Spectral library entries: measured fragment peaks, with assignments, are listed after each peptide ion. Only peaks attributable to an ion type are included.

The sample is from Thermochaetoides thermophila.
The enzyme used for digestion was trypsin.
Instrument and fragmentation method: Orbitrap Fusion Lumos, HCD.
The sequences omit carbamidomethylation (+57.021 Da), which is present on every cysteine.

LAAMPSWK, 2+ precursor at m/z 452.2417
185.128 = 51.2% b2
256.165 = 21.5% b3
333.192 = 56.9% y2
420.224 = 10.7% y3
499.266 = 14.1% y4-H2O
500.246 = 11.1% y4-NH3
517.276 = 100.0% y4
648.316 = 17.9% y5
719.354 = 58.2% y6
790.391 = 46.6% y7
Confidence: almost certain, 99%